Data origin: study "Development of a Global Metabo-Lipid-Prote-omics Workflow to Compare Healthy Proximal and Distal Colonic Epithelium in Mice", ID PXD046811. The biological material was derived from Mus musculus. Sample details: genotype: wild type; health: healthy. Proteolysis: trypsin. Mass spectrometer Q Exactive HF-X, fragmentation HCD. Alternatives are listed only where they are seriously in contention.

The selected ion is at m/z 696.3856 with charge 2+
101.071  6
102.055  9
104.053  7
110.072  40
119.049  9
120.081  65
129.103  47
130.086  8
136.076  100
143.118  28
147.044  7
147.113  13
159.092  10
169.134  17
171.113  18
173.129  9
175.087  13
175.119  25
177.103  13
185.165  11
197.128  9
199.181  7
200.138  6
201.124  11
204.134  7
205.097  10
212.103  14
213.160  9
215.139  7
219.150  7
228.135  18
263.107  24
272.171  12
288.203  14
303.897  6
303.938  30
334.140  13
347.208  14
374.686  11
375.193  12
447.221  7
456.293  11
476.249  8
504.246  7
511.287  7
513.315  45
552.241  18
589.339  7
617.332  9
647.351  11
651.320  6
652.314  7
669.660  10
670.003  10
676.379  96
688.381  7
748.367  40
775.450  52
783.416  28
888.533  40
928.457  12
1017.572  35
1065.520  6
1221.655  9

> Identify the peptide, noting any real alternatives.
GLGFELVYGPAIR - very strong, 99%

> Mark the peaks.
175.119	y1 +R
288.203	y2 +I
456.293	y4 +PA
513.315	y5 +G
676.379	y6 +Y
775.450	y7 +V
888.533	y8 +L
1017.572	y9 +E
1221.655	y11 +GF
171.113	b2 +GL
228.135	b3 +G
504.246	b5 +FE
617.332	b6 +L
143.118	a2
200.138	a3
476.249	a5
589.339	a6
177.103	int(GF-CO)
185.165	int(LV-CO)
205.097	int(GF)
213.160	int(LV)
334.140	int(GFE)
447.221	int(LGFE)
102.055	immonium E
120.081	immonium F
136.076	immonium Y

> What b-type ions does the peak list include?
b2, b3, b5 and b6.